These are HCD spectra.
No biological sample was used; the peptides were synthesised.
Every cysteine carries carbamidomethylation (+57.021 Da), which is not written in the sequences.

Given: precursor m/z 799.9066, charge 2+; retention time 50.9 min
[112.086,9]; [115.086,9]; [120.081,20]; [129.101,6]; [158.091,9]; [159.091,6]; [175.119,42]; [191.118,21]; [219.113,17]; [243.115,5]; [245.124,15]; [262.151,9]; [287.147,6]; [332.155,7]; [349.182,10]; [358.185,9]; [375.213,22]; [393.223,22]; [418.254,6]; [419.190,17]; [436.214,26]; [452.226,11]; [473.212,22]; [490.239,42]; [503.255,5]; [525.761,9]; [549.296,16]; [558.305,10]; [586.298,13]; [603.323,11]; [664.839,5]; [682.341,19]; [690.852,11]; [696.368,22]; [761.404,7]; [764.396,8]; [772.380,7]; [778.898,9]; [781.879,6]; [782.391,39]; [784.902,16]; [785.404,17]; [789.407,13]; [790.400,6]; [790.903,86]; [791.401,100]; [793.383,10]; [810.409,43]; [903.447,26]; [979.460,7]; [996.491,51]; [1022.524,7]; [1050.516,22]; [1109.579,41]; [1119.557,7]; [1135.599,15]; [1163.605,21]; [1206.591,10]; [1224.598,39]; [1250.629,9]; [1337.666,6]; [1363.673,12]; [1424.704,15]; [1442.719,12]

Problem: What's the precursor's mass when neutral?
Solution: Evaluating 2 × (m/z − 1.00728) gives 1597.799 Da.

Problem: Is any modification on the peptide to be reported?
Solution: Nope.

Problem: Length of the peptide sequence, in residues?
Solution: Number of residues: 13.

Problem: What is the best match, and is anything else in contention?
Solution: AFRDLWNFISSSR [confident]

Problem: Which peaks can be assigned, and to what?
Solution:
mz,ion
791.40,precursor-NH3^2
790.90,precursor-H2O^2
996.49,y8
810.41,y7
175.12,y1
490.24,b4
1109.58,y9
1224.60,y10
436.21,y4
903.45,b7
375.21,b3
696.37,y6
473.21,b4-NH3
1050.52,b8
191.12,a2
1163.61,b9
120.08,Imm-F
682.34,y11-NH3^2
219.11,b2
419.19,y4-NH3
549.30,y5
245.12,y2-NH3
1424.70,b12
1135.60,a9
586.30,b5-NH3
789.41,b6
1363.67,y11-NH3
603.32,b5
452.23,b7^2
690.85,y11^2
793.38,y7-NH3
1206.59,y10-H2O
349.18,y3
112.09,Imm-R-NH3
158.09,y1-NH3
358.19,b3-NH3
262.15,y2
525.76,b8^2
1250.63,b10
764.40,y12^2
761.40,a6
1022.52,a8
772.38,b6-NH3
332.16,y3-NH3
979.46,y8-NH3
1337.67,b11
159.09,Imm-W

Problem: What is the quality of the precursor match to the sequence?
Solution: Using the theoretical m/z of 799.9073, one obtains an error of -0.9 ppm.

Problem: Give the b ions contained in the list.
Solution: b2, b3, b4, b5, b6, b7, b8, b9, b10, b11 and b12.